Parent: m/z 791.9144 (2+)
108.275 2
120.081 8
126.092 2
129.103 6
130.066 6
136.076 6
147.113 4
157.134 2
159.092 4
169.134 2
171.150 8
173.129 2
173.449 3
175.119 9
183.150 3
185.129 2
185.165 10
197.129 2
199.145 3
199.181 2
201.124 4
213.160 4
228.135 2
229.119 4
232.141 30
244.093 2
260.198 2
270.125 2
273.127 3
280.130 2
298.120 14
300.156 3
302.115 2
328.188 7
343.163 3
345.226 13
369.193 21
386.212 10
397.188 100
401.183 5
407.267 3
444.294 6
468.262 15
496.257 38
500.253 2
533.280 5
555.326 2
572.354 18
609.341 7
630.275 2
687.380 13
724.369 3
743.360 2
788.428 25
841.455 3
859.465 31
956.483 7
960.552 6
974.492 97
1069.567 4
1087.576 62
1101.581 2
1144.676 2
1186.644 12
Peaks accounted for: 175.119 -> y1+ +R, 232.141 -> y2+ +G, 345.226 -> y3+ +L, 444.294 -> y4+ +V, 572.354 -> y5+ +Q, 687.380 -> y6+ +D, 788.428 -> y7+ +T, 859.465 -> y8+ +A, 974.492 -> y9+ +D, 1087.576 -> y10+ +I, 1186.644 -> y11+ +V, 298.120 -> b2+ +(-17.03)-QW, 397.188 -> b3+ +V, 496.257 -> b4+ +V, 609.341 -> b5+ +I, 724.369 -> b6+ +D, 555.326 -> y5-NH3+, 841.455 -> y8-H2O+, 956.483 -> y9-H2O+, 1069.567 -> y10-H2O+, 270.125 -> a2+, 369.193 -> a3+, 468.262 -> a4+, 171.150 -> int(VV-CO), 185.165 -> int(VI-CO), 199.145 -> int(VV), 201.124 -> int(ID-CO), 213.160 -> int(VI), 228.135 -> int(QV), 229.119 -> int(ID), 244.093 -> int(DQ), 300.156 -> int(IDA), 328.188 -> int(VID), 343.163 -> int(DQV), 159.092 -> immonium W
Putative IDs:
#1 (-17.03)-QWVVIDATDQVLGR [0.99]
Modifications: cyclisation to pyroglutamate on the N-terminus | Molecular formula: C71H111N19O22 | Error: -0.5 ppm | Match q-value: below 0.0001 | Order not shown by the fragments: Q1-W2

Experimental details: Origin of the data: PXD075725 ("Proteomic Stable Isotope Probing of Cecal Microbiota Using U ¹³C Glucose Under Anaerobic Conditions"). Recorded for this sample: organism: mouse cecal microbiota; treatment: 100% U-13C glucose labelling; medium: deoxygenated M9 medium with 0.3 g/L sodium thioglycolate; setting: anaerobic incubation. Peptides were generated by digestion with trypsin. The peptide ions were fragmented by HCD; the mass spectrometer was Orbitrap Fusion Lumos.